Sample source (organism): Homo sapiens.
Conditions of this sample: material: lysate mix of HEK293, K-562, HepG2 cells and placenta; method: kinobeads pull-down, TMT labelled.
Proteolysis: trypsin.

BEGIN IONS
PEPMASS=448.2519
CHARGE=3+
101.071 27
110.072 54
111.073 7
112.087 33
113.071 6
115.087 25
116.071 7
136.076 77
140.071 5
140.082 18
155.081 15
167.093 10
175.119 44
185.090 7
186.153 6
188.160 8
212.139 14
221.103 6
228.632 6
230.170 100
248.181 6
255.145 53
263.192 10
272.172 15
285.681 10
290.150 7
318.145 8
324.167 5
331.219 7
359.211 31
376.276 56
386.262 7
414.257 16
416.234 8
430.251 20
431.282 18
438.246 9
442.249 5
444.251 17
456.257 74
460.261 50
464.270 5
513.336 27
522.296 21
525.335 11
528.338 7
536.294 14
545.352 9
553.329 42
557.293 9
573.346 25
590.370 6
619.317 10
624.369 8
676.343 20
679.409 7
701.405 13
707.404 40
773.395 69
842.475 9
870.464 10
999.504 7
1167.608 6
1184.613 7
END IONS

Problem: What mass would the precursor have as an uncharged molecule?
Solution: 1341.734 Da; that is (m/z − 1.00728) times 3.

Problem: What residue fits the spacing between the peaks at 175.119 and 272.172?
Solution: Peak-to-peak difference 97.053; matches proline (P), residue mass 97.053.

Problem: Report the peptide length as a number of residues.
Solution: The peptide has 10 residues.

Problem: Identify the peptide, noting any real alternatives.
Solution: [+229.1629]-PSRPGYPSPR - 99%

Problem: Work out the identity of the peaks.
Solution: {"112.087": "imm. R-NH3", "136.076": "imm. Y", "155.081": "internal-PG", "175.119": "y1", "185.090": "internal-PS", "228.632": "y4++", "230.170": "cleaved tag", "255.145": "y2-NH3", "272.172": "y2", "285.681": "b3++", "318.145": "internal-PGY", "386.262": "a2", "414.257": "b2", "438.246": "y4-H2O", "442.249": "p-H2O+++", "444.251": "b6++", "456.257": "y4", "536.294": "b8++", "553.329": "b3-NH3", "619.317": "y5", "676.343": "y6", "707.404": "b5-NH3", "773.395": "y7", "870.464": "b6-NH3", "999.504": "y9-NH3"}

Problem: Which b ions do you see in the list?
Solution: b2, b3, b6 and b8.

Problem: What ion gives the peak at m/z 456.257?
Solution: It is y4 at m/z 456.257: the last 4 residues (PSPR), charge 1+.